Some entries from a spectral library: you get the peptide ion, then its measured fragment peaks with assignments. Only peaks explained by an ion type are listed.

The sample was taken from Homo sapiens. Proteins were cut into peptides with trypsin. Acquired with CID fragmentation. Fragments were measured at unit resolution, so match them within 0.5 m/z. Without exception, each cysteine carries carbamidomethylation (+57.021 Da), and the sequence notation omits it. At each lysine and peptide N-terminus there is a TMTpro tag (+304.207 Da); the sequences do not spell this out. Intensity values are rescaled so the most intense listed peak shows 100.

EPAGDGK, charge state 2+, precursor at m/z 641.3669
406.2;8 <a1>
434.3;90 <b1>
451.3;33 <y1>
508.4;66 <y2>
602.4;9 <b3>
623.3;10 <y3>
632.4;16 <p-H2O++>
680.4;12 <y4>
733.4;15 <y5-H2O>
774.4;48 <b5>
775.4;10 <b5 iso1>
848.5;100 <y6>
849.5;27 <y6 iso1>
Probability correct: 0.98

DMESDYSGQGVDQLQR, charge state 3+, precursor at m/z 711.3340
303.2;22 <y2>
416.3;24 <y3>
523.2;16 <a2 or b6++>
544.3;29 <y4>
566.8;31 <b7++>
642.4;13 <y5-NH3>
659.4;100 <y5>
660.3;32 <y5 iso1>
680.3;17 <b3>
683.4;23 <y12++>
687.8;60 <b10++>
737.3;26 <b11++>
758.4;18 <y6>
815.5;70 <y7>
816.4;34 <y7 iso1>
882.4;43 <b5>
883.4;16 <b5 iso1>
915.9;74 <b14++>
979.4;12 <b15++>
1000.6;18 <y9>
1045.5;44 <b6>
1046.5;23 <b6 iso1>
1132.5;20 <b7>
1133.5;12 <b7 iso1>
Probability correct: 0.99